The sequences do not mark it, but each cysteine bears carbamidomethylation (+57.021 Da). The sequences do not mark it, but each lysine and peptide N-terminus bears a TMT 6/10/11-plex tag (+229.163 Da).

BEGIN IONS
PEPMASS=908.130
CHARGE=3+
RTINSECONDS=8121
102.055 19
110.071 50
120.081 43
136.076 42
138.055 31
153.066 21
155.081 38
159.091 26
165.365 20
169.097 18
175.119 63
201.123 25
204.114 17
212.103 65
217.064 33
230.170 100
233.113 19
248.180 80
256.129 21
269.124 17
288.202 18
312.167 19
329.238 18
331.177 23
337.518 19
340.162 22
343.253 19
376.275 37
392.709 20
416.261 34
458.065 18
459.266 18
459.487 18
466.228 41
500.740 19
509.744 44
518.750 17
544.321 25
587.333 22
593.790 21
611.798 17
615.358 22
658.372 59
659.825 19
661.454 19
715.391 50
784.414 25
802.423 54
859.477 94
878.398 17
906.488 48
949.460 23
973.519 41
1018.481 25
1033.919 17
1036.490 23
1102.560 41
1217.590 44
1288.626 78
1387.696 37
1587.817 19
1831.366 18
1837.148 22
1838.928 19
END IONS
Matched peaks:
- 175.119: y1
- 288.202: y2
- 416.261: y4
- 544.321: y5
- 615.358: y6
- 859.477: y8
- 973.519: y9
- 1102.560: y10
- 1217.590: y11
- 1288.626: y12
- 1387.696: y13
- 1587.817: y15
- 329.238: b1
- 587.333: b4
- 658.372: b5
- 715.391: b6
- 802.423: b7
- 949.460: b8
- 1036.490: b9
- 784.414: b7-H2O
- 1018.481: b9-H2O
- 201.123: SL internal
- 212.103: NP internal
- 102.055: immonium E
- 120.081: immonium F
- 230.170: whole tag
Assignment: VSNGAGSM[Oxidation]SVSLVADENPFAQGALR - 99%
Formula: C112[13C]4H189N32[15N]O40S
Calculated mass: 2721.3595 Da
Intensity explained: 52%
Bond coverage: 19 of 24
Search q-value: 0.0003
Protein: Gelsolin (Gsn, P13020)
Protein positions: 301-325

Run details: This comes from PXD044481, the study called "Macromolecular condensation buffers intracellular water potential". The specimen is from Mus musculus. Conditions of this sample: material: primary lung fibroblasts; tmt channels: control, hypoosmotic, hyperosmotic, low temperature, high temperature (duplicates) mixed in one run. For digestion, trypsin was used. Acquired on Q Exactive with HCD.